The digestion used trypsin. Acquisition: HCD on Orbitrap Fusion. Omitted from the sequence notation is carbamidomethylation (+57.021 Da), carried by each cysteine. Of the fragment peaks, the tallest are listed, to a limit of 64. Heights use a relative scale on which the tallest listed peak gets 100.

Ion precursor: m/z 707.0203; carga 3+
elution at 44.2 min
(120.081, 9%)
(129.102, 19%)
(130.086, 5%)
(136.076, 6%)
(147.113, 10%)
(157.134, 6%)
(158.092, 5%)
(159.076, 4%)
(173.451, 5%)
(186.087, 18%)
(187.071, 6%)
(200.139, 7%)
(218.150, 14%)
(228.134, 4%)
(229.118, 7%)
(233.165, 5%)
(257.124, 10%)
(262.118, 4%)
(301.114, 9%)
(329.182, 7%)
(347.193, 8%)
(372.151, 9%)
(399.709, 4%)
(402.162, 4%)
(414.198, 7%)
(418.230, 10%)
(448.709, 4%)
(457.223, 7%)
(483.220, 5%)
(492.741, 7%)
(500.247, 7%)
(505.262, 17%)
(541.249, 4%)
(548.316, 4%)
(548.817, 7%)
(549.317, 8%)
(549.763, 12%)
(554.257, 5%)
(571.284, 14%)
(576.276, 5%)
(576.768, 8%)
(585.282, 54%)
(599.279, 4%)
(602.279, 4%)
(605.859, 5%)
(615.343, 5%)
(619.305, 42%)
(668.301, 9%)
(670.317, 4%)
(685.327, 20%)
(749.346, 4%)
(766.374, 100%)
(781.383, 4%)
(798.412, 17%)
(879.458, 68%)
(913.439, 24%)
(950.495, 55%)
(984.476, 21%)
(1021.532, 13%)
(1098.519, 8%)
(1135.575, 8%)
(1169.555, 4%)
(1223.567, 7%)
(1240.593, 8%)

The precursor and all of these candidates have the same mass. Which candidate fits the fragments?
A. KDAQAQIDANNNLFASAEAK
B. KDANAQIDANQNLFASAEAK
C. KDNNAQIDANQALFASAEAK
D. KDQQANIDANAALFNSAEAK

The answer is D. b and y ions matched: 8 for A, 9 for B, 5 for C and 25 for D.

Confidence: firm, 99%
Identified fragments: y1 (147.11), y2 (218.15), y3 (347.19), y4 (418.23), y5 (505.26), y6 (619.31), y7 (766.37), y8 (879.46), y9 (950.50), y10 (1021.53), y11 (1135.58), b4 (500.25), b5 (571.28), b6 (685.33), b7 (798.41), b7²⁺ (399.71), b8 (913.44), b8²⁺ (457.22), b9 (984.48), b9²⁺ (492.74), b10 (1098.52), b10²⁺ (549.76), b11 (1169.56), b11²⁺ (585.28), b12 (1240.59), y1-H2O (129.10), y1-NH3 (130.09), y2-H2O (200.14), y3-H2O (329.18), y6-NH3 (602.28), y7-NH3 (749.35), b4-NH3 (483.22), b5-NH3 (554.26), b6-NH3 (668.30), b7-NH3 (781.38), b8-NH3²⁺ (448.71), b10-NH3²⁺ (541.25), b11-H2O²⁺ (576.28), b11-NH3²⁺ (576.77), b12-NH3 (1223.57), int(AN-CO) (158.09), int(SA) (159.08), int(AN) (186.09), int(DA) (187.07), int(NI) (228.13), int(ID) (229.12), int(QQ) (257.12), int(FN) (262.12), int(DAN) (301.11), int(DQQ) (372.15), int(NSAE) (402.16), int(ANID) (414.20), Imm-F (120.08)